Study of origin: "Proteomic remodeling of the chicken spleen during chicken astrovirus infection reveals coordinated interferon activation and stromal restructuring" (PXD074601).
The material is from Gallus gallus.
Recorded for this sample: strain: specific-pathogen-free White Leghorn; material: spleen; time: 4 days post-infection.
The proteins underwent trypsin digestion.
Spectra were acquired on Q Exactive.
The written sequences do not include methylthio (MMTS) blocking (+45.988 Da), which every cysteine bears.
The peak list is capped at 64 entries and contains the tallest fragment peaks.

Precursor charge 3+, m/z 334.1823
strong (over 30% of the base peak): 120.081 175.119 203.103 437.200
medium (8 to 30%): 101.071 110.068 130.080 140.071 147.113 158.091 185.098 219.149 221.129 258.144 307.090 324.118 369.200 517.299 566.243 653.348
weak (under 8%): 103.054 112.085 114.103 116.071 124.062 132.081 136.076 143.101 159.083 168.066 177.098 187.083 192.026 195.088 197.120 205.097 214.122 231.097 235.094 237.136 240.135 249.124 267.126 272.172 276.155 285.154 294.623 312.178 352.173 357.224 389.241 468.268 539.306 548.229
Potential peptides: {"TFVNAVGHR": "secure"}
Mods: none; Chemical formula: C44H69N15O12; Precursor error: +0.1 ppm; Observed mass: 999.525 Da; Peptide ends: one end was not made by the enzyme
Matched peaks:
immonium F: 120.081
y1-NH3: 158.091
y1: 175.119
GH internal: 195.088
a2: 221.129
b2: 249.124
VNA internal: 285.154
y2: 312.178
y3-NH3: 352.173
y3: 369.200
y4: 468.268
y5: 539.306
y6: 653.348